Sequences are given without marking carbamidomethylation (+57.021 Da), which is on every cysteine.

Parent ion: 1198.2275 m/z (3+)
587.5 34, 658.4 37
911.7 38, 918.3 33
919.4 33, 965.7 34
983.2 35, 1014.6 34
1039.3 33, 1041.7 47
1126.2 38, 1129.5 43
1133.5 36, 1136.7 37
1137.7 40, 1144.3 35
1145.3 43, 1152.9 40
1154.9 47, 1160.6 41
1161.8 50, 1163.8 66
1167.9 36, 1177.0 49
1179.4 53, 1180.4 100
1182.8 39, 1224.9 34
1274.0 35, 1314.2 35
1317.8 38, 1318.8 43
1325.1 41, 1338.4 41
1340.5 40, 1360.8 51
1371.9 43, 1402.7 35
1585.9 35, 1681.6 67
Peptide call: M[Oxidation]SDLLQDVNQQLDQTAN[Deamidated]TLESTDQDIANQIRG via the M+1 peak [35%]; or M[Oxidation]SDLLQDVNQQLDQ[Deamidated]TAN[Deamidated]TLESTDQDIANQIRG [10%]; or M[Oxidation]SDLLQDVNQQLDQ[Deamidated]TANTLESTDQDIANQIRG via the M+1 peak [5%]
Precursor neutral mass: 3591.661 Da (M+1 peak)
Peak labels, taking the likeliest candidate: 587.5 y5; 658.4 y6; 918.3 b8; 1014.6 y9; 1129.5 y10; 1152.9 y21^2; 1160.6 b10; 1317.8 y12

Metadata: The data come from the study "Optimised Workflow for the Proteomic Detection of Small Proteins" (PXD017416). This one is from Bacillus subtilis subsp. subtilis str. 168. The sample: strain: 168 trp+; material: cells (intracellular proteins); extract: Lys-C digest; method: LTQ Orbitrap Elite, CID. Ion dissociation was performed by CID. Fragment tolerance: 0.5 m/z.